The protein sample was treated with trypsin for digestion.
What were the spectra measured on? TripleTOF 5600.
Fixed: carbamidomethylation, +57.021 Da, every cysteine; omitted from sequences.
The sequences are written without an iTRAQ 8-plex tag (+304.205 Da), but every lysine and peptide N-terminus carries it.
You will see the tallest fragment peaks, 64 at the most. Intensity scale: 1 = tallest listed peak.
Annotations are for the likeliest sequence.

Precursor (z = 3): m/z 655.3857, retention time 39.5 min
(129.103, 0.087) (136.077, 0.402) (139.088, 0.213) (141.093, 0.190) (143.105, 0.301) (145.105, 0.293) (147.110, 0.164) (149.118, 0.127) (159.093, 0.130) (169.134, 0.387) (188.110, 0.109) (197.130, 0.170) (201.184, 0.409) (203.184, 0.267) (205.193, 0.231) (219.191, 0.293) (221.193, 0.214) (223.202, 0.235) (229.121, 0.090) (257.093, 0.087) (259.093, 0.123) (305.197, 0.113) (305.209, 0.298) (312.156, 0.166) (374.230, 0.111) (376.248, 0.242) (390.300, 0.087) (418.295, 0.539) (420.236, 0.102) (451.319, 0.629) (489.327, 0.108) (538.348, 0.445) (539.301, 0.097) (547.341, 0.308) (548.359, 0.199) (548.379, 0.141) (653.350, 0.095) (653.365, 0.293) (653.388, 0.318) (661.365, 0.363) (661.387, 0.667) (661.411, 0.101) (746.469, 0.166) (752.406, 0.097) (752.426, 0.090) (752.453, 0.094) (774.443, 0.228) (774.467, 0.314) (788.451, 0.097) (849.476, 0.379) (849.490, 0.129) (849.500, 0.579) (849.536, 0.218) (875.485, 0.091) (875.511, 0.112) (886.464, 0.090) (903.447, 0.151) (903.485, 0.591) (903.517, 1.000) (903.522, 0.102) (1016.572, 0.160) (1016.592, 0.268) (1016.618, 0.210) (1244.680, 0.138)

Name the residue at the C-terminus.
Lysine (K)

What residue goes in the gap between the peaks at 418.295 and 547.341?
Taking the difference yields 129.046, in agreement with glutamate (E), residue mass 129.043.

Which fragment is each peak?
312.156 internal PVD; 390.300 a1; 418.295 b1; 451.319 y1; 538.348 y2; 547.341 b2; 653.388 y3; 661.387 b3; 746.469 a4; 752.453 y4; 774.467 b4; 849.500 y5; 875.511 a5; 903.517 b5; 1016.592 b6

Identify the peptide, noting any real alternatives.
IENLELVPVDSK - almost certain, 99%

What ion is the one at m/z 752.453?
The peak at m/z 752.453 comes from y4, that is, the last 4 residues (VDSK), charge 1+.

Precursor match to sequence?
The calculated value is m/z 655.3890, and the resulting error is -5.0 ppm.

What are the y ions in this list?
y1, y2, y3, y4 and y5.